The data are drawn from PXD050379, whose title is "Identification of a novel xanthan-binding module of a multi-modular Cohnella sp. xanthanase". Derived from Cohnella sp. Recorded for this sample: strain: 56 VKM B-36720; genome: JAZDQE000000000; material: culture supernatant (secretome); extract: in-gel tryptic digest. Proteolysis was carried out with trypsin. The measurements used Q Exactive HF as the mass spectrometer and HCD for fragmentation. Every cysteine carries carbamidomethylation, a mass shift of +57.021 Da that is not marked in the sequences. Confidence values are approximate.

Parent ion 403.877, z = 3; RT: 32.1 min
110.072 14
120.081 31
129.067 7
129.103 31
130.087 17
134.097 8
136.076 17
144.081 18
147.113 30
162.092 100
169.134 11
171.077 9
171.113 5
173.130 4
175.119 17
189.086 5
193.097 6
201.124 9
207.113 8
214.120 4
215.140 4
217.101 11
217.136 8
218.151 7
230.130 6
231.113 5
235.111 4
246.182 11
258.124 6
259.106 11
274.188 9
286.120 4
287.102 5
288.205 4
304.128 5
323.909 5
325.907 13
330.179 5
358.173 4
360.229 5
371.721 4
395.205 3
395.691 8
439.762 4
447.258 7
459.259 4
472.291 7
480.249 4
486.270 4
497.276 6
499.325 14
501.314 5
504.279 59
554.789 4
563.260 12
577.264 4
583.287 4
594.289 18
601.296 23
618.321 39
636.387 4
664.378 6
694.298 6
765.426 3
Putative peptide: TDDLEHPGVVK, probability 0.65 / TDDIEHPGVVK, probability 0.30
Precursor neutral mass: 1208.609 Da
Interpreted peaks (best match): immonium H 110.07; y1-18 129.10; y1-17 130.09; y1 147.11; y3^2 173.13; a2 189.09; y2 246.18; y8^2 439.76; y9^2 497.28; y5 499.33; y10^2 554.79; y6 636.39; y7 765.43